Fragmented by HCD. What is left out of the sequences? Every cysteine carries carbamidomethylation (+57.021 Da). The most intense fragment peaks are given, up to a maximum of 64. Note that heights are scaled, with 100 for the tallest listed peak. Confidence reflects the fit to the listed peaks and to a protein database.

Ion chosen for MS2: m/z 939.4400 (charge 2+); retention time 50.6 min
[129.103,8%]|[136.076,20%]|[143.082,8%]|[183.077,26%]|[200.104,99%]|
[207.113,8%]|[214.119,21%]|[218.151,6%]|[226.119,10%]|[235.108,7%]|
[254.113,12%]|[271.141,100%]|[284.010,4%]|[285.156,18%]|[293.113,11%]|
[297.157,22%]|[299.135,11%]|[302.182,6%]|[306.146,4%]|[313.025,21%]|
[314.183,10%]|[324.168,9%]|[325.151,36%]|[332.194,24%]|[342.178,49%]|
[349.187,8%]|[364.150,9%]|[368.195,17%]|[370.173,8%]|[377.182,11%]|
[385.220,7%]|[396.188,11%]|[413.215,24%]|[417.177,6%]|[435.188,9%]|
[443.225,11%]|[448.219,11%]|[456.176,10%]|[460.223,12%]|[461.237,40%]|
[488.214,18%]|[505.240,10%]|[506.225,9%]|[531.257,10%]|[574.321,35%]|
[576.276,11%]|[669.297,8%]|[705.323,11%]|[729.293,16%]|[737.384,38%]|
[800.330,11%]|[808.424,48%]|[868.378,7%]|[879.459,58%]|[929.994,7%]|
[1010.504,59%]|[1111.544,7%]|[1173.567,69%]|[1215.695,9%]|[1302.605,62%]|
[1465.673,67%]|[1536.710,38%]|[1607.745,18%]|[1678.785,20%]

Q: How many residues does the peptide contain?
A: Its length is 17 residues.

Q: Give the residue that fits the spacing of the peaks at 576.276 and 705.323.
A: The observed gap, 129.047, agrees with the residue mass of glutamate (E), 129.043.

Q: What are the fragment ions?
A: 129.103: y1-18; 136.076: Imm-Y; 143.082: int AA; 183.077: b2-17; 200.104: b2; 207.113: int AY-28; 214.119: int AAA; 218.151: y2; 235.108: int AY; 254.113: b3-17; 271.141: b3; 293.113: int YE; 306.146: int AAY; 314.183: y3-18; 324.168: b4-18; 325.151: b4-17; 332.194: y3; 342.178: b4; 364.150: int AYE; 377.182: int AAAY; 385.220: a5; 396.188: b5-17; 413.215: b5; 435.188: int AAYE; 443.225: y4-18; 456.176: int YEY; 461.237: y4; 574.321: y5; 576.276: b6; 705.323: b7; 737.384: y6; 808.424: y7; 868.378: b8; 879.459: y8; 1010.504: y9; 1173.567: y10; 1302.605: y11; 1465.673: y12; 1536.710: y13; 1607.745: y14; 1678.785: y15

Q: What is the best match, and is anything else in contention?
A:
- AQAAAYEYMAAYIENAK - 99%

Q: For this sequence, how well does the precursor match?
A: The mass error is -0.6 ppm, as the calculated m/z is 939.4406.